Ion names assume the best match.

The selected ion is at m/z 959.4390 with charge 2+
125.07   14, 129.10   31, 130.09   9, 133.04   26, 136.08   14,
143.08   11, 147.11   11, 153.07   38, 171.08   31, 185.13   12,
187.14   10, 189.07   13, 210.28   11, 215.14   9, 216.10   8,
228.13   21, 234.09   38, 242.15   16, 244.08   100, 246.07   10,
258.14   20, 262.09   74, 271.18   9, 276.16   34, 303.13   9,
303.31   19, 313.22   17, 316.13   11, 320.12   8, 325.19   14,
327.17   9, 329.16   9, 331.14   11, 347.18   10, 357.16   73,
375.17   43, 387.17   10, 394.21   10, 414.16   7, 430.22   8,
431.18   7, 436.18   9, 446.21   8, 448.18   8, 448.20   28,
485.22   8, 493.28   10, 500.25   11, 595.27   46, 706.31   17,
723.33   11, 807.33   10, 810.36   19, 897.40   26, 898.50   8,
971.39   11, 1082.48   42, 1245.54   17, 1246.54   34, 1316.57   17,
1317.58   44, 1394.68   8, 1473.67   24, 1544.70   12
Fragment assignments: 147.11 [y1 +K], 276.16 [y2 +E], 448.20 [y4 +GD], 595.27 [y5 +F], 723.33 [y6 +Q], 810.36 [y7 +S], 897.40 [y8 +S], 1082.48 [y10 +GQ], 1245.54 [y11 +Y], 1316.57 [y12 +A], 262.09 [b2 +C[Carbamidomethyl]T], 375.17 [b3 +I], 446.21 [b4 +A], 129.10 [y1-H2O], 130.09 [y1-NH3], 258.14 [y2-H2O], 431.18 [y4-NH3], 706.31 [y6-NH3], 244.08 [b2-H2O], 357.16 [b3-H2O], 485.22 [b5-H2O], 133.04 [a1], 234.09 [a2], 347.18 [a3], 185.13 [internal IA], 187.14 [internal TI-CO], 215.14 [internal TI], 216.10 [internal QS], 228.13 [internal AGV], 242.15 [internal IAG], 303.13 [internal QSS], 320.12 [internal FGD], 436.18 [internal YGQS], 448.18 [internal QFGD], 136.08 [Imm-Y]
Candidates:
1. C[Carbamidomethyl]TIAGVAYGQSSQFGDEK - 99%
Modifications: carbamidomethylation on C1
Matched intensity: 66%
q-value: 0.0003

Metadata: Species sampled: Mus musculus. Proteomic comparison of isolated lung alveolar type 2 cells from postnatal day 21 mice. Mice carry the surfactant protein C I73T knock-in mutation, with or without AT2-specific Emc3 deletion, and are compared with controls. The aim is to see how Emc3 loss changes the proteome altered by the mutation. The sample: strain: C57BL/6J; material: isolated lung alveolar type 2 cells; genotype: Sftpc I73T knock-in with Emc3 deletion in AT2 cells (I73T/CreERT;Emc3 flox/flox). The protease here was trypsin. Note that the data were acquired on Q Exactive HF with HCD fragmentation.